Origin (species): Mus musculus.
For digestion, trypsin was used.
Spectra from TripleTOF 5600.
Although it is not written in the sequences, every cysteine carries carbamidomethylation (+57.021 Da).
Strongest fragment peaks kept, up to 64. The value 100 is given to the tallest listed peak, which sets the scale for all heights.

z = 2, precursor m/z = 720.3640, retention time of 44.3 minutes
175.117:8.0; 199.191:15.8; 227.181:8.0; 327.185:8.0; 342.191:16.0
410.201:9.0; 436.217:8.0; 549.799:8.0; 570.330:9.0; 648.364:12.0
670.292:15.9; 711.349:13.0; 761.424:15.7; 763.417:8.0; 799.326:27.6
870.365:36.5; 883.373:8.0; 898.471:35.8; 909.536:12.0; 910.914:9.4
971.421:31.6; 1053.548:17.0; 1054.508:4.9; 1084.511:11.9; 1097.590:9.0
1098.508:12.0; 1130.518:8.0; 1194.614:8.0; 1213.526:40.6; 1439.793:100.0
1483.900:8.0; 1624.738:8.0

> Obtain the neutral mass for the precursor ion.
Computed: 1438.713 Da. Method: (m/z − 1.00728) × 2.

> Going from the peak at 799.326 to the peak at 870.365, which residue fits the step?
The residue matching the gap of 71.039 is alanine (A), residue mass 71.037.

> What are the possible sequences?
LIELTAEYACTR
Confidence: confident, 99%

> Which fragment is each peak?
y1 175.117, y5 670.292, precursor-H2O²⁺ 711.349, y6 799.326, y7 870.365, y8 971.421, y9 1084.511, y10 1213.526

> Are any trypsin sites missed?
Missed cleavages: none.